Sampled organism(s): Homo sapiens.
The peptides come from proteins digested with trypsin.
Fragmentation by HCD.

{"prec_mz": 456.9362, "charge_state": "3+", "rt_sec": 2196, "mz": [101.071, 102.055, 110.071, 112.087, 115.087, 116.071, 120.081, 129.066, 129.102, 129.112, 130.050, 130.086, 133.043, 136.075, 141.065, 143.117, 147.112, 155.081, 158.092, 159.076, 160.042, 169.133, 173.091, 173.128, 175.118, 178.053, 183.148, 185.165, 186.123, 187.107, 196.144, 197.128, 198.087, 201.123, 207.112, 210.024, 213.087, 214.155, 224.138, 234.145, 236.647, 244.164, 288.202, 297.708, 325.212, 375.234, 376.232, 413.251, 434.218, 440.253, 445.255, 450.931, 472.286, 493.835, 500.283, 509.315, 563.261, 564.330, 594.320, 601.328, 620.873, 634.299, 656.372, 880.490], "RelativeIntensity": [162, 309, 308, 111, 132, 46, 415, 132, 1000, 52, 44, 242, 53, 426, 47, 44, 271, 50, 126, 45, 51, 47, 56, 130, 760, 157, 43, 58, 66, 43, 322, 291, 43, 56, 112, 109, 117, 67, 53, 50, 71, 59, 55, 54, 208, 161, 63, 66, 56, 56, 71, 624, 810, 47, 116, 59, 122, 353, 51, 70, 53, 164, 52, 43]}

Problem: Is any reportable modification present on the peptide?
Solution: The answer is no.

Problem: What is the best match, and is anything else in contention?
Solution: QIKRLEEPSLR
ID confidence: very strong
Lower-ranked matches: -

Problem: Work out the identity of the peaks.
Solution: 101.071 -> a1, 102.055 -> imm E, 112.087 -> imm R-NH3, 129.112 -> imm R, 158.092 -> y1-NH3, 175.118 -> y1, 214.155 -> a2, 224.138 -> b2-H2O, 236.647 -> y4++, 288.202 -> y2, 375.234 -> y3, 440.253 -> b7-H2O++, 450.931 -> parent-H2O+++, 472.286 -> y4, 500.283 -> y8++, 509.315 -> b4-NH3, 564.330 -> y9++, 601.328 -> y5, 620.873 -> y10++, 880.490 -> b7-NH3